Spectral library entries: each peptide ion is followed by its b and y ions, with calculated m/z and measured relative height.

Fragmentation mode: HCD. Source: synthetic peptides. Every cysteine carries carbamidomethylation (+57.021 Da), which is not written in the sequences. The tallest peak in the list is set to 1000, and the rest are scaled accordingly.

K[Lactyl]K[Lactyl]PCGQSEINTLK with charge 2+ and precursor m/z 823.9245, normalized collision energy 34
• [147.113, 404] (y1)
• [260.197, 101] (y2)
• [401.239, 1000] (b2)
• [475.287, 211] (y4)
• [588.372, 142] (y5)
• [717.414, 96] (y6)
• [804.446, 228] (y7)
• [932.505, 83] (y8)
• [989.526, 378] (y9)
• [1246.610, 640] (y11)
• [1286.604, 227] (b10)

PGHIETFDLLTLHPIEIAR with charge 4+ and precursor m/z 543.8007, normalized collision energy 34
• [155.081, 32] (b2)
• [175.119, 85] (y1)
• [267.637, 106] (b5 2+)
• [292.140, 267] (b3)
• [318.161, 41] (b6 2+)
• [349.713, 70] (y6 2+)
• [359.240, 59] (y3)
• [405.224, 88] (b4)
• [418.243, 253] (y7 2+)
• [449.209, 158] (b8 2+)
• [488.283, 72] (y4)
• [525.309, 114] (y9 2+)
• [534.267, 72] (b5)
• [581.851, 197] (y10 2+)
• [601.367, 49] (y5)
• [635.315, 146] (b6)
• [638.393, 55] (y11 2+)
• [695.906, 73] (y12 2+)
• [698.420, 1000] (y6)
• [786.414, 31] (b14 2+)
• [835.478, 281] (y7)
• [897.410, 205] (b8)
• [948.562, 94] (y8)
• [1010.494, 72] (b9)
• [1049.610, 118] (y9)

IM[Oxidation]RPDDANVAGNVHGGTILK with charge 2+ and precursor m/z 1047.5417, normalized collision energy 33
• [147.113, 145] (y1)
• [260.197, 258] (y2)
• [373.281, 136] (y3)
• [417.228, 215] (b3)
• [474.329, 93] (y4)
• [531.350, 302] (y5)
• [588.372, 1000] (y6)
• [629.308, 265] (b5)
• [725.430, 526] (y7)
• [744.334, 577] (b6)
• [753.860, 219] (b14 2+)
• [782.370, 162] (b15 2+)
• [810.881, 241] (b16 2+)
• [824.499, 90] (y8)
• [861.405, 386] (b17 2+)
• [917.947, 126] (b18 2+)
• [929.415, 165] (b8)
• [974.489, 189] (b19 2+)
• [995.563, 287] (y10)
• [1028.483, 165] (b9)
• [1066.600, 246] (y11)
• [1099.520, 131] (b10)
• [1165.669, 84] (y12)
• [1270.584, 225] (b12)
• [1350.749, 459] (y14)
• [1369.653, 431] (b13)
• [1465.776, 257] (y15)
• [1506.712, 93] (b14)
• [1677.855, 178] (y17)

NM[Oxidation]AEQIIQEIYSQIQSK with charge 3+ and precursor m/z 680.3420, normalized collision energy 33
• [147.113, 1000] (y1)
• [181.605, 601] (y3 2+)
• [262.086, 254] (b2)
• [462.165, 190] (b4)
• [475.287, 279] (y4)
• [590.224, 361] (b5)
• [690.378, 645] (y6)
• [703.308, 797] (b6)
• [853.441, 965] (y7)
• [1095.568, 222] (y9)

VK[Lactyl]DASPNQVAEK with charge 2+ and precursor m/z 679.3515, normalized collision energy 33
• [147.113, 93] (y1)
• [276.155, 56] (y2)
• [300.192, 418] (b2)
• [347.193, 177] (y3)
• [392.695, 16] (b7 2+)
• [415.219, 301] (b3)
• [446.261, 125] (y4)
• [456.725, 27] (b8 2+)
• [486.256, 51] (b4)
• [573.288, 42] (b5)
• [574.320, 44] (y5)
• [629.817, 56] (y11 2+)
• [670.341, 13] (b6)
• [688.362, 51] (y6)
• [784.384, 12] (b7)
• [785.415, 656] (y7)
• [872.447, 351] (y8)
• [912.442, 31] (b8)
• [943.484, 357] (y9)
• [1058.511, 1000] (y10)
• [1258.627, 53] (y11)